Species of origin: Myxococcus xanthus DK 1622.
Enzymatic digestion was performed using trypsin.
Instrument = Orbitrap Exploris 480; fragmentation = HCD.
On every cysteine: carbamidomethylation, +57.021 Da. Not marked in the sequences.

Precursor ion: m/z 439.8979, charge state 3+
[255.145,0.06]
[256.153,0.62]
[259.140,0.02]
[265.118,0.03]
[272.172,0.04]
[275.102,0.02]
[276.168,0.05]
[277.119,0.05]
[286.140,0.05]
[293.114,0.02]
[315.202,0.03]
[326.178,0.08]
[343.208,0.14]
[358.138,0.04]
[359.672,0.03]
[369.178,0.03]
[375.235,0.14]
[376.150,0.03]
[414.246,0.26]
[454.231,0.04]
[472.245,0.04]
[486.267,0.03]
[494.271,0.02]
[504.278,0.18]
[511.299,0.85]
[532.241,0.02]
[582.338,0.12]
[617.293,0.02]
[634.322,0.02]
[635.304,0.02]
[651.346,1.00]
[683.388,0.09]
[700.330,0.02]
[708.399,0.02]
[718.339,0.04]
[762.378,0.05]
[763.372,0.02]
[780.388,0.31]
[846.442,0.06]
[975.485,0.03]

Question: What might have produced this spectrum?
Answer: SVGVEYTAPAAPR (confidence 99%)

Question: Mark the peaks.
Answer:
mz,ion
255.15,y2-NH3
256.15,y5(2+)
265.12,internal-YT
272.17,y2
275.10,internal-EY-H2O
286.14,internal-GVE
293.11,internal-EY
326.18,y3-NH3
343.21,y3
414.25,y4
454.23,b5-H2O
472.25,b5
494.27,y5-NH3
511.30,y5
582.34,y6
617.29,b6-H2O
635.30,b6
683.39,y7
718.34,b7-H2O
846.44,y8
975.49,b10

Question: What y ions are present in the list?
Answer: y2, y3, y4, y5, y6, y7 and y8.